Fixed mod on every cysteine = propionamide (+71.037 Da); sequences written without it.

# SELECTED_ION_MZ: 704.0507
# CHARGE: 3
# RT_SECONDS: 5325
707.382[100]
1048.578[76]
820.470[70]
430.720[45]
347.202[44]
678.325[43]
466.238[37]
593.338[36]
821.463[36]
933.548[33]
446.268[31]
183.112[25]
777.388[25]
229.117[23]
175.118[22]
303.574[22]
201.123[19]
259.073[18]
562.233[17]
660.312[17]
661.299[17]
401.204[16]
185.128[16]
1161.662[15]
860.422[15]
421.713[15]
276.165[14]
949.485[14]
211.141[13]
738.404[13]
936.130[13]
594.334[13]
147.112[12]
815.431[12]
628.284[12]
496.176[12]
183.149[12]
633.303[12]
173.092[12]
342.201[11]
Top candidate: QM[+15.9949]VFGVVTAIDLLNFVATR
Estimated probability: 0.99
Mods: oxidation on M2 | Molecular formula: C96H156N24O27S | Calculated monoisotopic mass: 2109.1292 Da | Share of listed intensity explained: 72% | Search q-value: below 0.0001 | Protein: Cystathionine beta-synthase (CBS, A0A3Q1LSY7) | Residues: 555-573 | Order not fixed by the main ion series: Q1-V6, T8-A9
Assigned peaks: internal-TA (173.09); y1 (175.12); internal-VT-H2O (183.11); internal-AI (185.13); internal-VT (201.12); internal-ID (229.12); b2-NH3 (259.07); y2 (276.17); internal-IDL (342.20); y3 (347.20); internal-TAID (401.20); y4 (446.27); b5-NH3 (562.23); y5 (593.34); b6-H2O (660.31); b6-NH3 (661.30); b6 (678.33); y6 (707.38); b7 (777.39); y7 (820.47); b8-H2O (860.42); y8 (933.55); b9 (949.49); y9 (1048.58); y10 (1161.66)

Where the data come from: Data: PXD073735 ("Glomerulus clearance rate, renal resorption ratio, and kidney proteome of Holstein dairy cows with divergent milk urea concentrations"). Taxonomy: Bos taurus. Sample conditions: strain: German Holstein; material: kidney cortex and medulla; medium: total mixed ration, 15% crude protein. The digesting enzyme was trypsin. Analysis was carried out on Q Exactive HF.